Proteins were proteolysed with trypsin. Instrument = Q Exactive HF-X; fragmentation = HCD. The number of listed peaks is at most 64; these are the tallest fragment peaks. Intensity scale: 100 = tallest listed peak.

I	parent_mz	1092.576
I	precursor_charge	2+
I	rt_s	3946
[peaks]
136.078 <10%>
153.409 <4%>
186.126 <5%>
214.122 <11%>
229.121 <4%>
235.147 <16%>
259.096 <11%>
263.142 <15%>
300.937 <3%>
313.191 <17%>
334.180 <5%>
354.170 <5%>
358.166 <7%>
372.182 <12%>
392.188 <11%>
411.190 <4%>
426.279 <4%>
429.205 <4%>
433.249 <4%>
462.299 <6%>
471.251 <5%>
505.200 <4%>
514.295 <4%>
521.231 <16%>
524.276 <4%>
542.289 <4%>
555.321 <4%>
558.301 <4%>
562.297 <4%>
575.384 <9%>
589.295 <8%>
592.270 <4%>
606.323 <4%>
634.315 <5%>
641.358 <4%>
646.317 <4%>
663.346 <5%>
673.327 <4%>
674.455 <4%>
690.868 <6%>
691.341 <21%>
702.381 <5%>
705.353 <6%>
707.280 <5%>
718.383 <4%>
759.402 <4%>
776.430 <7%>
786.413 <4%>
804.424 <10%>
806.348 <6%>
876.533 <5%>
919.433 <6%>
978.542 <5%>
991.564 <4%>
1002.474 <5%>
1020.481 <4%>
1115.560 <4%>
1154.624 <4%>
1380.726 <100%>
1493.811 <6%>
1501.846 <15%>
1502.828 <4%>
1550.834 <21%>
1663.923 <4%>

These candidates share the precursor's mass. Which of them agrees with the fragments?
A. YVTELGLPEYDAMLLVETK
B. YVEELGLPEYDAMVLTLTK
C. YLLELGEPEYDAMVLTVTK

Answer B: YVEELGLPEYDAMVLTLTK. Matching the b and y ions to the spectrum gives 4 for A, 17 for B and 0 for C.

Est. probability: 99%
Peak annotations: 462.299 is y4; 575.384 is y5; 674.455 is y6; 876.533 is y8; 991.564 is y9; 1154.624 is y10; 1380.726 is y12; 690.868 is y12++; 1493.811 is y13; 1550.834 is y14; 1663.923 is y15; 263.142 is b2; 392.188 is b3; 521.231 is b4; 634.315 is b5; 691.341 is b6; 804.424 is b7; 673.327 is b6-H2O; 786.413 is b7-H2O; 235.147 is a2; 606.323 is a5; 663.346 is a6; 776.430 is a7; 229.121 is internal-VE; 259.096 is internal-EE; 354.170 is internal-EEL-H2O; 358.166 is internal-VEE; 372.182 is internal-EEL; 429.205 is internal-EELG; 471.251 is internal-VEEL; 505.200 is internal-PEYD; 707.280 is internal-PEYDAM; 136.078 is imm. Y
Another precursor seems to contribute: NVVIEEPLEALFIQNSEIK (2+, m/z 1093.10): 214.122 is b2; 313.191 is b3; 426.279 is b4; 555.321 is b5; 718.383 is y6; 978.542 is y8; 1501.846 is y13